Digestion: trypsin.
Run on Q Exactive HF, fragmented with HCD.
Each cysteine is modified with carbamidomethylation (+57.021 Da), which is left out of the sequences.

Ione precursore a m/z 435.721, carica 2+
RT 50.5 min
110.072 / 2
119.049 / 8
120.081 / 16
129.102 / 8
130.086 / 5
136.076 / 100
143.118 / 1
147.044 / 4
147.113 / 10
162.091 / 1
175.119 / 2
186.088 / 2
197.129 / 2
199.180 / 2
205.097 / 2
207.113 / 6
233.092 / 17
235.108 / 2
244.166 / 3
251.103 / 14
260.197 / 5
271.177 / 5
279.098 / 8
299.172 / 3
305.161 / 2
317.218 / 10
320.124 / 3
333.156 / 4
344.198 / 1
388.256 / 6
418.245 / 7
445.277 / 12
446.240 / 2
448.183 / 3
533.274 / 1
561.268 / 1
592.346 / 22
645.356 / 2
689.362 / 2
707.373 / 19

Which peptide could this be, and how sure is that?
YDFGAGLK
Estimated confidence: 0.99
Runners-up: -

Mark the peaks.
[(147.11, "y1"), (260.20, "y2"), (317.22, "y3"), (388.26, "y4"), (445.28, "y5"), (592.35, "y6"), (707.37, "y7"), (279.10, "b2"), (129.10, "y1-H2O"), (130.09, "y1-NH3"), (689.36, "y7-H2O"), (251.10, "a2"), (186.09, "int. GAG"), (205.10, "int. FG"), (299.17, "int. GAGL"), (320.12, "int. DFG"), (333.16, "int. FGAG"), (120.08, "F immonium"), (136.08, "Y immonium")]

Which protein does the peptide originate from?
Laminin subunit alpha-5 (LAMA5, O15230), residues 3002 to 3009.